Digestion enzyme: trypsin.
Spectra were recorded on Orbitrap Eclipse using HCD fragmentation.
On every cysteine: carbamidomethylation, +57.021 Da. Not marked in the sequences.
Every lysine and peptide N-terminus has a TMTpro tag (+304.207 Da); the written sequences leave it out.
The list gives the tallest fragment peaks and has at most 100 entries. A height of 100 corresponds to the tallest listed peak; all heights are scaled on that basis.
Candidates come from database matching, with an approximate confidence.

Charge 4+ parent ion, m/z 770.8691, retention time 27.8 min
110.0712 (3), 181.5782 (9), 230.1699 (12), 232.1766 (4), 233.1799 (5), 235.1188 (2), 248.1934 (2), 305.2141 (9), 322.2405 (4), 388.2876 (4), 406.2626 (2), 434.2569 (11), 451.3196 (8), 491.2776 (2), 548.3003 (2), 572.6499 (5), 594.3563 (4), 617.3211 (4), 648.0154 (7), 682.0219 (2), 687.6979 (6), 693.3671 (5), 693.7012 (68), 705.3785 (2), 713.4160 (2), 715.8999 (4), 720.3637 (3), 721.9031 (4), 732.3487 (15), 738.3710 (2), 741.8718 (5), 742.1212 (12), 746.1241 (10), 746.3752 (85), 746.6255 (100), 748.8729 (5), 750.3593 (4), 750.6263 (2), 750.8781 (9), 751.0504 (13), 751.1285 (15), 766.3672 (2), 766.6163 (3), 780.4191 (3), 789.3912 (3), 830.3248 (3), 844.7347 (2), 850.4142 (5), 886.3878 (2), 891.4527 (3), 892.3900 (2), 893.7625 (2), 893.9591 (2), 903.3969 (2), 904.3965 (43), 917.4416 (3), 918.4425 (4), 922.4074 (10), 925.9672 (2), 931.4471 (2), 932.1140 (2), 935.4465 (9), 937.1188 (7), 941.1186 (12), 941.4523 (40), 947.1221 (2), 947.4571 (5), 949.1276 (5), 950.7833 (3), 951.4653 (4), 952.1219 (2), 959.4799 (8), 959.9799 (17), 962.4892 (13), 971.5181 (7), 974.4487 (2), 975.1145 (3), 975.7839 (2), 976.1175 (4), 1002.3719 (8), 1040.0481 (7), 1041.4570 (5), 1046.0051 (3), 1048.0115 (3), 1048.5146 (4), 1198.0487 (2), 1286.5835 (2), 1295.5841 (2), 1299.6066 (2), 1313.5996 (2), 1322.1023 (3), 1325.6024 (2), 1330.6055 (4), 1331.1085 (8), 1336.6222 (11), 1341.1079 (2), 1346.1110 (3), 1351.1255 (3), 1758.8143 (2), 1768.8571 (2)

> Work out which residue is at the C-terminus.
Lysine, i.e. K.

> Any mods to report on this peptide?
Yes. Modification list: phosphorylation on S4.

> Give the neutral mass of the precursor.
3079.447 Da, which is the difference m/z − 1.00728 multiplied by 4.

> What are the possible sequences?
EGGS[Phospho]DGDHPEREGGEGCSKK - near certain, 99%

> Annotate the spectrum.
- 110.07: imm(H)
- 235.12: int. HP
- 305.21: tag ion
- 406.26: a1
- 434.26: b1
- 451.32: y1
- 491.28: b2
- 548.30: b3
- 572.65: y10^3
- 594.36: y5^2
- 617.32: b4-H3PO4
- 648.02: y12^3
- 693.70: y13^3
- 715.90: y8^2
- 732.35: b5-H3PO4
- 746.38: prec-H3PO4^4
- 746.63: prec-H3PO4^4 M+1
- 751.05: y15^3
- 766.37: prec-H2O^4
- 766.62: prec-NH3^4
- 780.42: y9^2
- 789.39: y16^3
- 830.32: b5
- 904.40: b7-H3PO4
- 971.52: y12^2
- 1002.37: b7
- 1040.05: y13^2
- 1041.46: b8-H3PO4
- 1286.58: y18-H2O^2
- 1295.58: y18^2

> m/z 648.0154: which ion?
The m/z 648.0154 peak is y12^3, meaning the last 12 residues (PEREGGEGCSKK), charge 3+.

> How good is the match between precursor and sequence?
We calculate m/z 770.8695, so the error is -0.5 ppm.